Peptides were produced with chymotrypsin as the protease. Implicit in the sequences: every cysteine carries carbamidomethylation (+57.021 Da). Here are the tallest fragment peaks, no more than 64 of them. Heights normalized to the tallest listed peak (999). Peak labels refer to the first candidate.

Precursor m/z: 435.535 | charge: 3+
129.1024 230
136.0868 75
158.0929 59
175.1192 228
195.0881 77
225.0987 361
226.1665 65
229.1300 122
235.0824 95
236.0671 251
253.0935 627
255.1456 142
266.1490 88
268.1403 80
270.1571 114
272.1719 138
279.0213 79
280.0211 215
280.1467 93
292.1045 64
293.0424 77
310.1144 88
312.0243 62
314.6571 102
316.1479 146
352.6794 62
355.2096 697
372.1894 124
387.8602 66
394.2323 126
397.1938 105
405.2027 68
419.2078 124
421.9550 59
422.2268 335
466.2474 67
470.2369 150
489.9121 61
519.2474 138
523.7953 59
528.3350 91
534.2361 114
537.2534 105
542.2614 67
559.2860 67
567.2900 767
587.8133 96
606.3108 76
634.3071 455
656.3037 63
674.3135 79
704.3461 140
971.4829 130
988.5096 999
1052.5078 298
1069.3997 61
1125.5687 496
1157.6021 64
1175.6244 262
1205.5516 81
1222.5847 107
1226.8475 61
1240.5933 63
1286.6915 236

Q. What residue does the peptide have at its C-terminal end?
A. Arginine, written R.

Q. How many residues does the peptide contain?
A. Its length is 11 residues.

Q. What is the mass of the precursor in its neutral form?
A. Computed: 1303.583 Da. Method: (m/z − 1.00728) × 3.

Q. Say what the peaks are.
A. 175.1192 is y1, 272.1719 is y2, 419.2078 is y3, 534.2361 is y4, 316.1479 is y5^2+, 1052.5078 is y9, 397.1938 is y10^3+, 253.0935 is b2, 310.1144 is b3, 537.2534 is b5, 674.3135 is b6, 158.0929 is y1-NH3, 255.1456 is y2-NH3, 355.2096 is y3-CH4SO, 470.2369 is y4-CH4SO, 567.2900 is y5-CH4SO, 704.3461 is y6-CH4SO, 988.5096 is y9-CH4SO, 1125.5687 is y10-CH4SO, 235.0824 is b2-H2O, 292.1045 is b3-H2O, 519.2474 is b5-H2O, 656.3037 is b6-H2O, 225.0987 is a2, 422.2268 is internal HGAR

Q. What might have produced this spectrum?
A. DHGARHPDM(ox)PR (99%)